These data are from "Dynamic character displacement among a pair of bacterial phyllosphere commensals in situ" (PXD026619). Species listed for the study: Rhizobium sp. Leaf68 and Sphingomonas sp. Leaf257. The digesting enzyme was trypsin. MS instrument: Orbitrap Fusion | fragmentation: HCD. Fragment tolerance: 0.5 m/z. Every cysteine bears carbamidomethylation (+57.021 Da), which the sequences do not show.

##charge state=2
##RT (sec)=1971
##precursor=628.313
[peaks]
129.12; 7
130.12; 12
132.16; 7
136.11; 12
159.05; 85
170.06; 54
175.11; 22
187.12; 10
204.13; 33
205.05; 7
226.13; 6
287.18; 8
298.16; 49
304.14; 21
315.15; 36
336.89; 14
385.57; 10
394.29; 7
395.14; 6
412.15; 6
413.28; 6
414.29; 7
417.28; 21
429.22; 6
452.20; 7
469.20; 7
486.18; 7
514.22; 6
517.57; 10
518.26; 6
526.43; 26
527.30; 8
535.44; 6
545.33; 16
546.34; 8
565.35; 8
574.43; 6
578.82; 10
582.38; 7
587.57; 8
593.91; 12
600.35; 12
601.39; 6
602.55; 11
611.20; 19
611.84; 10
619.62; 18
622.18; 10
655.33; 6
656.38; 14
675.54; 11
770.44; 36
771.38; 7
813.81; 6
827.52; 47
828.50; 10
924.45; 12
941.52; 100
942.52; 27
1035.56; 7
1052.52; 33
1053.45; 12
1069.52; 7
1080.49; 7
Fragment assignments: 175.11: y1; 304.14: y2; 417.28: y3; 545.33: y4; 770.44: y6; 827.52: y7; 414.29: y7++; 941.52: y8; 1069.52: y9; 535.44: y9++; 315.15: b2; 429.22: b3; 486.18: b4; 655.33: y5-H2O; 656.38: y5-NH3; 1052.52: y9-NH3; 526.43: y9-H2O++; 298.16: b2-NH3; 412.15: b3-NH3; 469.20: b4-NH3; 565.35: b5-H2O; 924.45: y8-NH3 or a8; 619.62: parent-H2O++; 546.34: y4 M+1; 771.38: y6 M+1; 828.50: y7 M+1; 942.52: y8 M+1; 1053.45: y9-NH3 M+1
Sequence: WQNGPQQLER - firm
Elemental formula: C54H82N18O17 | Calculated mass: 1254.6105 Da | Bond coverage: 8 of 9 | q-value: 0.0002 | Order not shown by the fragments: P5-Q6